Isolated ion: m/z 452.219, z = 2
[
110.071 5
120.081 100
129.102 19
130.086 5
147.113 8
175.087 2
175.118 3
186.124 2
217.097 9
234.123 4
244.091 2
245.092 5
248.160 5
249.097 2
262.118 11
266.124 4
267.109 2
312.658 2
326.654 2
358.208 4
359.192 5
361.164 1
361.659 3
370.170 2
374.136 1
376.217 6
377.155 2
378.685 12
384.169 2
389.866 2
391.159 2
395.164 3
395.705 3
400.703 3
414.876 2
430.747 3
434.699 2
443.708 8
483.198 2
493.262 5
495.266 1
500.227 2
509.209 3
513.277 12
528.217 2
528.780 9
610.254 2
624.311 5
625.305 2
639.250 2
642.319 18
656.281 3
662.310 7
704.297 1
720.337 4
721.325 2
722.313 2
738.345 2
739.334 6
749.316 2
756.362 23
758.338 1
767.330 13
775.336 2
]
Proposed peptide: FNEHQTK
Certainty: secure
Other contenders: none found
Chemical formula: C39H58N12O13; Calculated mass: 902.4246 Da; Intensity explained: 76%; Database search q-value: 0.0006; Stretches of unproven order: none
Interpreted peaks: 120.081 -> immonium F | 756.362 -> y_6 | 129.102 -> y_1-H2O | 642.319 -> y_5 | 513.277 -> y_4 | 378.685 -> y_6++ | 262.118 -> b_2 | 443.708 -> p-NH3++ | 147.113 -> y_1 | 739.334 -> y_6-NH3 | 376.217 -> y_3 | 245.092 -> b_2-NH3 | 624.311 -> y_5-H2O | 248.160 -> y_2 | 359.192 -> y_3-NH3 | 110.071 -> immonium H | 130.086 -> y_1-NH3 | 266.124 -> internal HQ | 358.208 -> y_3-H2O | 234.123 -> a_2 | 509.209 -> internal NEHQ | 656.281 -> b_5 | 395.164 -> internal EHQ | 370.170 -> y_6-NH3++ | 528.217 -> b_4 | 249.097 -> internal EH-H2O | 738.345 -> y_6-H2O | 377.155 -> internal EHQ-H2O | 500.227 -> a_4 | 267.109 -> internal EH | 639.250 -> b_5-NH3 | 312.658 -> y_5-H2O++ | 244.091 -> internal NE | 391.159 -> b_3 | 495.266 -> y_4-H2O | 374.136 -> b_3-NH3

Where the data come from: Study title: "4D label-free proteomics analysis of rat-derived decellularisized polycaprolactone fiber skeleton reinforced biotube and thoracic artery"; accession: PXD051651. Organism(s): Rattus norvegicus. Protease for the digest: trypsin. MS/MS on Orbitrap Fusion, fragmentation by HCD.